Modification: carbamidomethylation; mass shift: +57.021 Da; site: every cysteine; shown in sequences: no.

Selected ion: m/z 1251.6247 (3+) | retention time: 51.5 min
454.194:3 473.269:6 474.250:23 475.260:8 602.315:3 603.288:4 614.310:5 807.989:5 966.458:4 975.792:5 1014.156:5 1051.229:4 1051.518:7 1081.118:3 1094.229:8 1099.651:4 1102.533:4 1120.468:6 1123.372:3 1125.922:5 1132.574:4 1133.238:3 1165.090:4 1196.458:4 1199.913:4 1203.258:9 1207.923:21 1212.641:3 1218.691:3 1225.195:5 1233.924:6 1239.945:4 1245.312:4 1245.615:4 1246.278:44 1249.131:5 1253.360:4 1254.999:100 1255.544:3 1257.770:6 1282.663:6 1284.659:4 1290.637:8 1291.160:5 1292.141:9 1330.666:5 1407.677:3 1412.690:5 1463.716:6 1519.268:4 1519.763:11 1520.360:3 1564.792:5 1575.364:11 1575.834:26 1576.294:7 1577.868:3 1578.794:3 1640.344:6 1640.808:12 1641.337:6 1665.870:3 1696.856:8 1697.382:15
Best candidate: none found
Precursor neutral mass: 3751.852 Da

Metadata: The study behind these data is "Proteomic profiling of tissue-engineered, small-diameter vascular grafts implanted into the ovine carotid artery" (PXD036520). The analysed material came from Ovis aries. The protein sample was treated with trypsin for digestion. Instrument: timsTOF Pro.